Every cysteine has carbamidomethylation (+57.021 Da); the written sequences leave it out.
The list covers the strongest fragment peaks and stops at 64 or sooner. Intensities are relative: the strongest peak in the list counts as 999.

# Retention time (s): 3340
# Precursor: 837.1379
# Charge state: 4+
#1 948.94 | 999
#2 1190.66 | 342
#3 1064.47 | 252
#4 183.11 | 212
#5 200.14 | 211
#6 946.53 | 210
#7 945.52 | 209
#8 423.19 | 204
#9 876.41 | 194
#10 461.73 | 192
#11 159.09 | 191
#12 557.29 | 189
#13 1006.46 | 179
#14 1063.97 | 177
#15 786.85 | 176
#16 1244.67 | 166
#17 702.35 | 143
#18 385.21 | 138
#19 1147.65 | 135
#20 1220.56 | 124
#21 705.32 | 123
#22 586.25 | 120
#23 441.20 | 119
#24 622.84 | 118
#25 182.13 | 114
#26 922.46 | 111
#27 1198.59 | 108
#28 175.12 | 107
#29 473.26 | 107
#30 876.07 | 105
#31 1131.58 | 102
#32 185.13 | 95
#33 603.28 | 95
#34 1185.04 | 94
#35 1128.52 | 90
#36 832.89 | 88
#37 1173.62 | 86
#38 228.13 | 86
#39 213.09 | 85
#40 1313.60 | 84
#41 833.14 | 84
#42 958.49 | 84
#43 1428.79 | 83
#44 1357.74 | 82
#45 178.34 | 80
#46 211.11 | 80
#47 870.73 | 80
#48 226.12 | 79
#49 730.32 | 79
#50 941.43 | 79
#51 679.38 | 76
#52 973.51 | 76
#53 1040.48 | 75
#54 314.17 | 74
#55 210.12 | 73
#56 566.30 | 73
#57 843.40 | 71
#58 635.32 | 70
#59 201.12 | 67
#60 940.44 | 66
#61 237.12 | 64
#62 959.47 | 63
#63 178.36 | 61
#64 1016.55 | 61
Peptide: QVETYVWANKDDPNLYGEWDFEEWRR
Est. probability: 90%
Calculated mass: 3344.5163 Da
Precursor mass error: +1.8 ppm
Intensity explained: 51%
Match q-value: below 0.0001
Order not fixed by the main ion series: Q1-V2, E3-V6, N9-K10, P13-N14, G17-D20, F21-R25
Annotation:
159.09  imm(W)
175.12  y1
200.14  a2
210.12  b2-H2O
211.11  b2-NH3
213.09  int(DP)
228.13  b2
441.20  b4-NH3
461.73  y6++
603.28  b5-H2O
702.35  b6-H2O
705.32  y10++
786.85  y11++
832.89  parent-NH3++++
833.14  parent-NH3++++ isotope
843.40  y12++
876.07  y20+++
876.41  y20+++ isotope
922.46  y6
948.94  y14++
959.47  b8-H2O
1006.46  y15++
1063.97  y16++
1064.47  y16++ isotope
1185.04  y18++
1220.56  y19++
1313.60  y20++

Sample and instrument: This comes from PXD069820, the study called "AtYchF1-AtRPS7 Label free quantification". The sample is from Arabidopsis thaliana. Sample conditions: material: whole seedlings; time: 11 days old. The sample was digested using trypsin. Fragment spectra were generated by HCD and measured on Orbitrap Fusion Lumos.